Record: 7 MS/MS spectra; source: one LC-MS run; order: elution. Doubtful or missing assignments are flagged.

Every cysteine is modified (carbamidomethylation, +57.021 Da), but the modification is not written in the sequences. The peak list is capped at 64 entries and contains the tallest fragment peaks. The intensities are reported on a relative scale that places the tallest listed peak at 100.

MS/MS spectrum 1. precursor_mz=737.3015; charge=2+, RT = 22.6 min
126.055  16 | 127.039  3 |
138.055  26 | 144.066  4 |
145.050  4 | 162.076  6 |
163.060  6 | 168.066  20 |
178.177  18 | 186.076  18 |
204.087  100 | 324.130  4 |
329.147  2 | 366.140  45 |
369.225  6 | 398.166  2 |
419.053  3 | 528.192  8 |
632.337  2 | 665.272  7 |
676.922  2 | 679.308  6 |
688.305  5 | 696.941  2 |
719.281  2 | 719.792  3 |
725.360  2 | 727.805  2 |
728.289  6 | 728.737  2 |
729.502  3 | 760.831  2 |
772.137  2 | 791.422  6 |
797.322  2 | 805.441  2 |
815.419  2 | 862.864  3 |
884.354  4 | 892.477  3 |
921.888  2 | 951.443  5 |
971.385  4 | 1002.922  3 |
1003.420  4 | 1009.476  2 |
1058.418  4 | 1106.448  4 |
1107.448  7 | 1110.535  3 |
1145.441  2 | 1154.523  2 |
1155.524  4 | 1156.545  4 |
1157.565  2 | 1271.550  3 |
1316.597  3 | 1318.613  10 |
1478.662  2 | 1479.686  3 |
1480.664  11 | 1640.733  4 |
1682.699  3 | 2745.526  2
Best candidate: SGPSSSSSSSSS[+79.9663]PPR 50%; or SGPSSSSSSSS[+79.9663]SPPR 15%; or SGPSSSSSSS[+79.9663]SSPPR 10%; or SGPSSSSSS[+79.9663]SSSPPR 10%
Peak labels (first sequence):
- 369.225: y3
- 797.322: y7
- 884.354: y8
- 971.385: y9
- 1058.418: y10
- 1145.441: y11
- 665.272: y13^2
- 329.147: b4
- 398.166: b5-H2O
- 688.305: p-H3PO4^2
- 728.289: p-H2O^2

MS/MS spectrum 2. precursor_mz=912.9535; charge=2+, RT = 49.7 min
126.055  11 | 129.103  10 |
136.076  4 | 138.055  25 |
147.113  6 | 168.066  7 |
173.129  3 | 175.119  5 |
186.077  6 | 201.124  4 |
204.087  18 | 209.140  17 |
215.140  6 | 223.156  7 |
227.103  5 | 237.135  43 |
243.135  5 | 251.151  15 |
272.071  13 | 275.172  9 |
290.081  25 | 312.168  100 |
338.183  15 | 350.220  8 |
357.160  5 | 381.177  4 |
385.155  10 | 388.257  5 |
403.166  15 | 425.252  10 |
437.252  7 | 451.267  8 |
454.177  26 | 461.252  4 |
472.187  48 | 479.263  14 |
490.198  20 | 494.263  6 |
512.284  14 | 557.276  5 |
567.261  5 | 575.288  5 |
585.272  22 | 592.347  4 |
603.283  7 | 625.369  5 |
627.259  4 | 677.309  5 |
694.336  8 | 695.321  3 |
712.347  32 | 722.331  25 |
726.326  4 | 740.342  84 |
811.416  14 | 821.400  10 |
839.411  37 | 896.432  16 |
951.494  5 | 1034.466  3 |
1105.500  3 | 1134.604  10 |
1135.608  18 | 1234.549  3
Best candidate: EIVHIQAGQ[+0.9840]CGNQ[+0.9840]IGAK 35%; or EIVHIQAGQCGN[+0.9840]Q[+0.9840]IGAK 10%; or EIVHLQAGQCGN[+0.9840]Q[+0.9840]IGAK 10%; or EIVHIQAGQ[+0.9840]CGN[+0.9840]QIGAK 10%
Peak labels (first sequence):
- 147.113: y1
- 275.172: y3
- 388.257: y4
- 1034.466: y10
- 1105.500: y11
- 243.135: b2
- 479.263: b4
- 592.347: b5
- 129.103: y1-H2O
- 201.124: y2-NH3
- 461.252: b4-H2O
- 215.140: a2
- 451.267: a4

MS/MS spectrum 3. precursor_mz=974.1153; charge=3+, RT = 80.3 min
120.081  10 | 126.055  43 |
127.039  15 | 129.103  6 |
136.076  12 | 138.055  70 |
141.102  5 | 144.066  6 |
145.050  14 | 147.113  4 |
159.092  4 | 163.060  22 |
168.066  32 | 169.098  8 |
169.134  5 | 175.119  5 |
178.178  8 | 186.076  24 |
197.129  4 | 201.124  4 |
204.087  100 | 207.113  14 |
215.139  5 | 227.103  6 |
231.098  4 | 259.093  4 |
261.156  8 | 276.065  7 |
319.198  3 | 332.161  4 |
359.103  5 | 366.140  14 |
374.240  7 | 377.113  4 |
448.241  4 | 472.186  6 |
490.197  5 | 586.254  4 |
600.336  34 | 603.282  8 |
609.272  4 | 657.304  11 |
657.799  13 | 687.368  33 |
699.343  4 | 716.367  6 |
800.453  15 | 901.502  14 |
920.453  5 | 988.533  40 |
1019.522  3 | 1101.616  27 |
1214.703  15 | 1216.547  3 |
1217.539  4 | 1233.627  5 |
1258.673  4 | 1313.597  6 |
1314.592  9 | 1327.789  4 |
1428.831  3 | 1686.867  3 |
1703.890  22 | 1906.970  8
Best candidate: not identified

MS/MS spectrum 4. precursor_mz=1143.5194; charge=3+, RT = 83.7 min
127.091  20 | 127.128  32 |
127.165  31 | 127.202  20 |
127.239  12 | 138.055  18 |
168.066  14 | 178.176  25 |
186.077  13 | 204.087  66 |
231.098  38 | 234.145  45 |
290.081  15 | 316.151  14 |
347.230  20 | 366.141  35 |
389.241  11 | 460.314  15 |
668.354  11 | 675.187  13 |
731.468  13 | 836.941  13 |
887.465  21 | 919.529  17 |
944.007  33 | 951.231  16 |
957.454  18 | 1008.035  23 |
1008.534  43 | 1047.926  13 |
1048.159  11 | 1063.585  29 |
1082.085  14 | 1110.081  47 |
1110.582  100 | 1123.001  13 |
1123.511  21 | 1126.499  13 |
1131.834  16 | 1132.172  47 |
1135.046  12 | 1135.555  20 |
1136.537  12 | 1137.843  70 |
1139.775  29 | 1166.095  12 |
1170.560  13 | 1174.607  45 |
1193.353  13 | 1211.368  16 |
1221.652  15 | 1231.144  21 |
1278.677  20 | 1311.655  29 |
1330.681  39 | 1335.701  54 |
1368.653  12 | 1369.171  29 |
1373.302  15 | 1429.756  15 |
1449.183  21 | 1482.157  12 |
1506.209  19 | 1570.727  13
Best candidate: ECENCDCLQ[+0.9840]GFQLTHSLGGGTGSGMGTLLISK 85%; or ECENCDCLQGFQ[+0.9840]LTHSLGGGTGSGMGTLLISK 15%
Peak labels (first sequence):
- 234.145: y2
- 347.230: y3
- 460.314: y4
- 731.468: y7
- 919.529: y9
- 1063.585: y11
- 1221.652: y13
- 1278.677: y14
- 1335.701: y15
- 668.354: y15^2
- 836.941: y18^2
- 887.465: y19^2
- 944.007: y20^2
- 1008.035: y21^2
- 1110.081: y23^2
- 1174.607: y24^2
- 1231.144: y25^2
- 290.081: b2
- 1166.095: y24-NH3^2
- 675.187: b5-H2O
- 951.231: b7-NH3
- 1193.353: b9-NH3
- 1137.843: p-NH3^3
- 1008.534: y21^2 13C
- 1110.582: y23^2 13C

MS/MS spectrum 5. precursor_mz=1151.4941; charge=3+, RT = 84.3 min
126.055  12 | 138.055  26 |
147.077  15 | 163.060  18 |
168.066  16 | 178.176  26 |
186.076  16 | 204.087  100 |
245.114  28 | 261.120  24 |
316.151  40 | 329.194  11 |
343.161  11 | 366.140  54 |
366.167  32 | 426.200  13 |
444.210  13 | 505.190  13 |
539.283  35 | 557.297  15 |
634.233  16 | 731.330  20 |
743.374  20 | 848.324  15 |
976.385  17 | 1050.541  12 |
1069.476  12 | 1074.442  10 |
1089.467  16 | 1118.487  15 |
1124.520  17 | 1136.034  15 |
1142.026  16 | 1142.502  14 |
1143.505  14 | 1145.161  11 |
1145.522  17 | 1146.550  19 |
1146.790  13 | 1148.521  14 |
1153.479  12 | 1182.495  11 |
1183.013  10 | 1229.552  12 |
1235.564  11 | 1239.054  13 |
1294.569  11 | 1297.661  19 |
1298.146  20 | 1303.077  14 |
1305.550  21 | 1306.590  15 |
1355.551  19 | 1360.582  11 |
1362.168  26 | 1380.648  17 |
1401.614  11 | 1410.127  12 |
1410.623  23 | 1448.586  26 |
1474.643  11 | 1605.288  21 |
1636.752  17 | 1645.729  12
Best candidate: DNLTLWTSDMQGDGEEQ[+0.9840]NKEALQDVEDENQ 40%; or DNLTLWTSDMQGDGEEQN[+0.9840]KEALQDVEDENQ 25%; or DNLTLWTSDMQ[+0.9840]GDGEEQNKEALQDVEDENQ 15%
Peak labels (first sequence):
- 147.077: y1
- 261.120: y2
- 505.190: y4
- 634.233: y5
- 848.324: y7
- 976.385: y8
- 1089.467: y9
- 1074.442: y19^2
- 1355.551: y24^2
- 1448.586: y25^2
- 343.161: b3
- 444.210: b4
- 557.297: b5
- 743.374: b6
- 1182.495: b21^2
- 1239.054: b22^2
- 1303.077: b23^2
- 1360.582: b24^2
- 1410.127: b25^2
- 1474.643: b26^2
- 1142.502: y10-H2O
- 426.200: b4-H2O
- 539.283: b5-H2O
- 1294.569: b23-NH3^2
- 1401.614: b25-NH3^2
- 1143.505: y10-H2O 13C
- 1410.623: b25^2 13C

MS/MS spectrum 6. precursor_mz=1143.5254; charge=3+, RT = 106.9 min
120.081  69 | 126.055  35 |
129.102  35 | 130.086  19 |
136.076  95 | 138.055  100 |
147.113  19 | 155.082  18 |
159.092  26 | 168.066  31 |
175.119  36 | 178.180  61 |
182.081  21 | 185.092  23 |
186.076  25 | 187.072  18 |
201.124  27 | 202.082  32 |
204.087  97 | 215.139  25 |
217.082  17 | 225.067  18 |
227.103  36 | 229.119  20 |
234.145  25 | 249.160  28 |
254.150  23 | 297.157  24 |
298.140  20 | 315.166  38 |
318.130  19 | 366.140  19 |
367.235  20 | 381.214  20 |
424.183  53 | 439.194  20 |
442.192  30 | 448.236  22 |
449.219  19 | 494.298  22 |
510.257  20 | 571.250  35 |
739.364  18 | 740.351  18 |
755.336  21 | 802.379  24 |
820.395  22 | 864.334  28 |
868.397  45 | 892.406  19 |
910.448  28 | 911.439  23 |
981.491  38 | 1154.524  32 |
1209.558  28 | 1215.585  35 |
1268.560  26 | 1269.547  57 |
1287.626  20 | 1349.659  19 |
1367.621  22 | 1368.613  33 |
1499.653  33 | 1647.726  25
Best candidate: SPLTICFPEYPGSNTYEDAAAYIQ[+0.9840]TQFESK 60%; or SPLTICFPEYPGSNTYEDAAAYIQTQ[+0.9840]FESK 30%
Peak labels (first sequence):
- 147.113: y1
- 234.145: y2
- 510.257: y4
- 739.364: y6
- 981.491: y8
- 1215.585: y10
- 185.092: b2
- 129.102: y1-H2O
- 130.086: y1-NH3
- 381.214: b4-H2O
- 494.298: b5-H2O
- 1647.726: b15-NH3
- 120.081: immonium F
- 136.076: immonium Y

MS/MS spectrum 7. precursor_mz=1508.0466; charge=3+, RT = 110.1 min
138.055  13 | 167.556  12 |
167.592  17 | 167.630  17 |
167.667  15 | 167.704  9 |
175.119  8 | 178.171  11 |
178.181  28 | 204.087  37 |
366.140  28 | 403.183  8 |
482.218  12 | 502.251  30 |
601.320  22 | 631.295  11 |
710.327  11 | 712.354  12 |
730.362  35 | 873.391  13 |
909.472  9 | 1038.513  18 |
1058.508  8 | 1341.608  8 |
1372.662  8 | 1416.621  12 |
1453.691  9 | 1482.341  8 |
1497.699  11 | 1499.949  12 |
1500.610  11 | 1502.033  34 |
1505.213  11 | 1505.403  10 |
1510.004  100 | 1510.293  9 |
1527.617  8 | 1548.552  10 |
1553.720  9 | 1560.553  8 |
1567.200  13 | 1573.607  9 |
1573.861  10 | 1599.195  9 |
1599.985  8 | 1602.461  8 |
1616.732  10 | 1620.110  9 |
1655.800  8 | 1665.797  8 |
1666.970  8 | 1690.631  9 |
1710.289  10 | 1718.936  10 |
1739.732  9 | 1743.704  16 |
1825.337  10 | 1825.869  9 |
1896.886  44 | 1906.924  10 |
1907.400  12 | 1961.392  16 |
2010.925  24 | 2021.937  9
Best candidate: VSDTVVEPYNATLSVHQ[+0.9840]LVENTDETYSIDN[+0.9840]EALYDICFR 50%; or VSDTVVEPYNATLSVHQLVEN[+0.9840]TDETYSIDN[+0.9840]EALYDICFR 30%; or VSDTVVEPYN[+0.9840]ATLSVHQLVENTDETYSIDN[+0.9840]EALYDICFR 5%
Peak labels (first sequence):
- 175.119: y1
- 482.218: y3
- 710.327: y5
- 873.391: y6
- 1416.621: y11
- 1616.732: y13
- 1567.200: y26^2
- 1896.886: y32^2
- 1961.392: y33^2
- 2010.925: y34^2
- 403.183: b4
- 502.251: b5
- 601.320: b6
- 730.362: b7
- 1453.691: b26^2
- 1825.337: b33^2
- 712.354: b7-H2O
- 1372.662: b13-NH3
- 1502.033: p-H2O^3

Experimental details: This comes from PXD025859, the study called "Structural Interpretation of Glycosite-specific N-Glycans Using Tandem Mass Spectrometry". Experimental condition: organism: Mus musculus; material: brain; treatment: sialidase. The sample was digested using trypsin. The instrument in this experiment was Orbitrap Fusion Lumos; ions were fragmented by HCD.